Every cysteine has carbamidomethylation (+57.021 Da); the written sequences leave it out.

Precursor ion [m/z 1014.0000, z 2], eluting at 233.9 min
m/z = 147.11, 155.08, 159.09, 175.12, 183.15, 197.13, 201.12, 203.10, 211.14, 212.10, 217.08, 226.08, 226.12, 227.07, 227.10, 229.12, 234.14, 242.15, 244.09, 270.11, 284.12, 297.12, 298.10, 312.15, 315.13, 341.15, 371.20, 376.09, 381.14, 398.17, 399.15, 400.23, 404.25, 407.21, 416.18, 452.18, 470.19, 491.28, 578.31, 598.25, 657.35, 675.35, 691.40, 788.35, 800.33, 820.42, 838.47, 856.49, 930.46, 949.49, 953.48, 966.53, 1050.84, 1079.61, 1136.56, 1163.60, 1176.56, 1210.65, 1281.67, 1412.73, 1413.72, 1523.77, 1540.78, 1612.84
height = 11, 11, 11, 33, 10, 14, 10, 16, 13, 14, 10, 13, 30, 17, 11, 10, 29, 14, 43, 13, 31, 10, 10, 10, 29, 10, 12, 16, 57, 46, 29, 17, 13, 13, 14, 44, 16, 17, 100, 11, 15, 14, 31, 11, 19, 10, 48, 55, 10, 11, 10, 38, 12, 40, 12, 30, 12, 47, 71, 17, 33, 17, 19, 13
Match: QDATAQMAMLQFISSGLSK (0.99)
Molecular formula: C86H143N23O29S2 | Precursor mass error: -0.4 ppm | Protein: Aconitate hydratase, mitochondrial (ACO2, Q99798) | Species: Homo sapiens | Order not shown by the fragments: Q1-D2, M7-A8, G16-L17
Fragment ions:
147.11 y(1)
201.12 internal IS
226.08 b(2)-H2O
227.07 b(2)-NH3
234.14 y(2)
242.15 internal LQ
244.09 b(2)
297.12 b(3)-H2O
298.10 b(3)-NH3
315.13 b(3)
398.17 b(4)-H2O
399.15 b(4)-NH3
404.25 y(4)
416.18 b(4)
470.19 b(5)-NH3
491.28 y(5)
578.31 y(6)
598.25 b(6)-NH3
691.40 y(7)
800.33 b(8)-NH3
838.47 y(8)
966.53 y(9)
1079.61 y(10)
1210.65 y(11)
1412.73 y(13)
1523.77 y(14)-NH3
1540.78 y(14)

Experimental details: The sample originates from Homo sapiens. Conditions of this sample: material: colon mucosa biopsy (sigmoid); clinical group: ulcerative colitis (non-inflamed tissue); method: nanoLC C18, Q Exactive Plus, positive DDA, label-free. The peptide ions were fragmented by HCD.